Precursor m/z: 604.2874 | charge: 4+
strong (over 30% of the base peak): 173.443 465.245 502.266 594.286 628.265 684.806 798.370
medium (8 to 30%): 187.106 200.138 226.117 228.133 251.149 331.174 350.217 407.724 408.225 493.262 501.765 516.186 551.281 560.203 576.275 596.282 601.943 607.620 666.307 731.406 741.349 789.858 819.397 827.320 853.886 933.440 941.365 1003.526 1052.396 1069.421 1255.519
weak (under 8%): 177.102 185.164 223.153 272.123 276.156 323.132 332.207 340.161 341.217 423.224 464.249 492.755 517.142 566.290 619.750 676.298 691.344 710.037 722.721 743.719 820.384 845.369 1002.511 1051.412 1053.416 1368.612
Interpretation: HLVDEPQNLIK(+58.01)QNC(+58.01)DQFEK - likely, 75%; alternatively anything else - long shot, 25%
Observed mass: 2413.120 Da
Assigned peaks:
- internal-NL-CO, 200.14
- a2, 223.15
- internal-PQ, 226.12
- internal-NL, 228.13
- b2, 251.15
- y2, 276.16
- b3-H2O, 332.21
- internal-PQN, 340.16
- internal-NLI, 341.22
- b3, 350.22
- y3, 423.22
- b4, 465.25
- y4, 551.28
- a5, 566.29
- b5-H2O, 576.28
- b5, 594.29
- y14+++, 607.62
- y9-NH3++, 619.75
- y9++, 628.27
- y5, 666.31
- y10-NH3++, 676.30
- y10++, 684.81
- b6, 691.34
- y11++, 741.35
- y12-NH3++, 789.86
- y12++, 798.37
- b7, 819.40
- y6, 827.32
- y13-NH3++, 853.89
- b8, 933.44
- y7, 941.37
- y8-H2O, 1051.41
- y8-NH3, 1052.40
- y8, 1069.42
- y9, 1255.52
- y10, 1368.61

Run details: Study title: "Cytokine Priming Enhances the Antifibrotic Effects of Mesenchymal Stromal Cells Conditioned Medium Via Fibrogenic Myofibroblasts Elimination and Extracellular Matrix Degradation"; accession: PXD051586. Origin (species): Homo sapiens. The enzyme used for digestion was trypsin. The mass spectrometer was Orbitrap Fusion.